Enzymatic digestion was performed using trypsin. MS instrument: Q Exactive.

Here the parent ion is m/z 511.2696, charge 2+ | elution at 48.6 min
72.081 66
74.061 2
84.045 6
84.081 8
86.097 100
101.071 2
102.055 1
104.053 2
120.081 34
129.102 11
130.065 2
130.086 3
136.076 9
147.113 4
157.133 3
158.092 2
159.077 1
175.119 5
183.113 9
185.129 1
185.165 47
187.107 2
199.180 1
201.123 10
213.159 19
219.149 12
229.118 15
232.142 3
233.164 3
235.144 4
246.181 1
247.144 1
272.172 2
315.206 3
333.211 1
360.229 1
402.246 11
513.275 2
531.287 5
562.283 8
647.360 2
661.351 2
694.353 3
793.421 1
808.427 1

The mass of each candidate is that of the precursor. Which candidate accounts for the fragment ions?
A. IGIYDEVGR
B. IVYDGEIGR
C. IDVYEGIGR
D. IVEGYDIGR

IDVYEGIGR, candidate C.

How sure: probable, 90%
Other contenders: IDVYEGLGR, unlikely, 5%
Fragment annotation (best match): 86.097 imm(L/I); 72.081 imm(V); 229.118 b2; 402.246 y4; 201.123 a2; 136.076 imm(Y); 84.045 imm(E-H2O); 175.119 y1; 531.287 y5; 694.353 y6; 232.142 y2; 513.275 y5-H2O; 158.092 y1-NH3; 793.421 y7; 102.055 imm(E)